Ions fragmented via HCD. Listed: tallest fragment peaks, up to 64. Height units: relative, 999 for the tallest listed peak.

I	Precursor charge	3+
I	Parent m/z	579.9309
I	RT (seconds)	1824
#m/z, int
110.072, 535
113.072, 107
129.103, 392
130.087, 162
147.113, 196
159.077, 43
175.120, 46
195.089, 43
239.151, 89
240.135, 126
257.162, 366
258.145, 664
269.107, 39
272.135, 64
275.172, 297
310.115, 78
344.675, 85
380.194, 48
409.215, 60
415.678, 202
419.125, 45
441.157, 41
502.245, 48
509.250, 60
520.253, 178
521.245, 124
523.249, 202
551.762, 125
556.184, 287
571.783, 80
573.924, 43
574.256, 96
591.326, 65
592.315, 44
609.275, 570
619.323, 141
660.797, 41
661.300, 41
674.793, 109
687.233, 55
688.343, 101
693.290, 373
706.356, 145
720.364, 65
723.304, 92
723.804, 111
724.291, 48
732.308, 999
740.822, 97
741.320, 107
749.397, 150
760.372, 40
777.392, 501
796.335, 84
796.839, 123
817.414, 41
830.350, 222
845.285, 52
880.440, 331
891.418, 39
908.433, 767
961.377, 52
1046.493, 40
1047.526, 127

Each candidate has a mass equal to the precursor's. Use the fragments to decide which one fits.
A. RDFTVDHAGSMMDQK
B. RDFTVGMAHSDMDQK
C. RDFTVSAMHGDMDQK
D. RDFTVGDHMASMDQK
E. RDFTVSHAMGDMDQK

Answer: C
b and y ions matched to peaks: 10 for A, 12 for B, 18 for C, 10 for D and 14 for E.

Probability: 0.99
Fragment annotation: b13++ 732.308, b8+ 908.433, y2-NH3+ 258.145, b11++ 609.275, immonium H 110.072, b7+ 777.392, y1-H2O+ 129.103, y6+ 693.290, y2-H2O+ 257.162, a8+ 880.440, y2+ 275.172, y7+ 830.350, y7++ 415.678, b9++ 523.249, y1+ 147.113, b4+ 520.253, y1-NH3+ 130.087, a7+ 749.397, b6+ 706.356, b5+ 619.323, b10++ 551.762, y4+ 521.245, b14++ 13C 796.839, b13-H2O++ 13C 723.804, b12++ 674.793, b6-H2O+ 688.343, precursor-NH3+++ 574.256, b13-H2O++ 723.304, b6-H2O++ 344.675, b14++ 796.335, HGD internal 310.115, a5+ 591.326, b2+ 272.135, b7-H2O++ 380.194, b4-H2O+ 502.245, GDMD internal 419.125, precursor-H2O+++ 573.924, SA internal 159.077, HG internal 195.089, MHGD internal 441.157, b7-NH3+ 760.372, MH internal 269.107